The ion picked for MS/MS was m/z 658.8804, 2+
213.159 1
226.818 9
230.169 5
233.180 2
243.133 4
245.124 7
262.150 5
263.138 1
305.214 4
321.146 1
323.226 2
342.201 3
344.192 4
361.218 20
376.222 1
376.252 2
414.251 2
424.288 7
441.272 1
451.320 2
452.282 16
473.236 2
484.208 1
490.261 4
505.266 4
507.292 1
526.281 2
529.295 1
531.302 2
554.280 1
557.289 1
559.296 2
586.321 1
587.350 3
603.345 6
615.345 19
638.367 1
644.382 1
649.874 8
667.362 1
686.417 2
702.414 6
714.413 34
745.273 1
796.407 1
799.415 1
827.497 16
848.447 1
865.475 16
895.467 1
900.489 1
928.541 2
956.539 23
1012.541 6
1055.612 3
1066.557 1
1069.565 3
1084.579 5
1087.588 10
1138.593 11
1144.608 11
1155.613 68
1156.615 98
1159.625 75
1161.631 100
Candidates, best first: {"[+304.2071]-FYVLEVSR": "very high"}
Molecular formula: C56[13C]7H98N12[15N]2O16 | Calculated mass: 1315.7461 Da | Precursor mass error: +0.1 ppm | Backbone bonds with an ion: 6 of 7 | Protein: Uncharacterized protein (Bd2726, Q6MJP4) | Position in protein: 913-920 | Taxon: Bdellovibrio bacteriovorus | Measured neutral mass: 1315.746 Da | Order not shown by the fragments: S7-R8
Peak labels: b3 (714.413); b5 (956.539); y3 (361.218); b2 (615.345); b4 (827.497); y7 (865.475); b1 (452.282); p-H2O²⁺ (649.874); y2-NH3 (245.124); a1 (424.288); y6 (702.414); y5 (603.345); y2 (262.150); tag ion (305.214); y4 (490.261); y3-NH3 (344.192); int YVLE (505.266); b6 (1055.612); a2 (587.350); int VLE (342.201); a3 (686.417); a5 (928.541); y4-NH3 (473.236); int YVL (376.222); y5-NH3 (586.321); y7-NH3 (848.447); int VLEV (441.272)

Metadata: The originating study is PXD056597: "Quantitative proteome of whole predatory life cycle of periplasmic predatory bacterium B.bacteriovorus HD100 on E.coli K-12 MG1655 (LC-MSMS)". The specimen is from Bdellovibrio bacteriovorus HD100. The sample: strain: HD100 and K-12 MG1655; material: cell pellet; genotype: wild type; medium: Ca/HEPES buffer. Digestion enzyme: trypsin. Instrument used: Orbitrap Fusion Lumos.